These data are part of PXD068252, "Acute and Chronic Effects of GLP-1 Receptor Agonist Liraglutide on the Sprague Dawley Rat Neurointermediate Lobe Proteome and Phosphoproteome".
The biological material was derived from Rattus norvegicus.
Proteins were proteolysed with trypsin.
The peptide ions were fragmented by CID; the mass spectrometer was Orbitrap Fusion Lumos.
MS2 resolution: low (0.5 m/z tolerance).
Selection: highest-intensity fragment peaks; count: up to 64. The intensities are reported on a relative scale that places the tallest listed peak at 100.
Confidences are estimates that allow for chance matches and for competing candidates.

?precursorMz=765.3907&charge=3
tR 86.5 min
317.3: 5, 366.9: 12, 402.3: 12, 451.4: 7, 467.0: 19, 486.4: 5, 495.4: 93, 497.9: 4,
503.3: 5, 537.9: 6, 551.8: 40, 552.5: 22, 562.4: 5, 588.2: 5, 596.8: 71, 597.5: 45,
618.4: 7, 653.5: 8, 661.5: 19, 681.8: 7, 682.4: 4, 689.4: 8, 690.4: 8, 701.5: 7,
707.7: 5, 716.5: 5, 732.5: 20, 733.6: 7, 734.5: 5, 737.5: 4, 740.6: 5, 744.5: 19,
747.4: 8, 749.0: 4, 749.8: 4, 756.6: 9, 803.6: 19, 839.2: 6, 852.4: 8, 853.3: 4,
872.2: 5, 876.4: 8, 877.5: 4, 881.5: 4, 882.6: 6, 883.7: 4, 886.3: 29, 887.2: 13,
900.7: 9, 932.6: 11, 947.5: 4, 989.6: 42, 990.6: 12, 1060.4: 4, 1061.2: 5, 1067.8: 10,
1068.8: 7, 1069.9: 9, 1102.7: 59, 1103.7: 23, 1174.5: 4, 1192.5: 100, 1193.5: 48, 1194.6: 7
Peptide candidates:
1) [+304.2071]-SLGVAAEGIPDQYADGEAAR - 0.99
Mass error: -0.4 ppm; Backbone bonds with an ion: 12 of 19; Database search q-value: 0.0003; Protein match: Glycine N-methyltransferase (Gnmt, P13255); Location: 10-29; Neutral mass: 2293.150 Da
Ion assignments:
317.3: y3
366.9: b5^2
402.3: b6^2
467.0: b7^2
495.4: b8^2
503.3: y5
562.4: b3
596.8: y11^2
618.4: y6
653.5: y12^2
661.5: b4
681.8: y13^2
689.4: y7
732.5: b5
733.6: b5 isotope
803.6: b6 or b13^2
852.4: y8
853.3: y8 isotope
932.6: b7
989.6: b8 or b17^2
1102.7: b9
1103.7: b9 isotope
1174.5: y11-H2O
1192.5: y11
1193.5: y11 isotope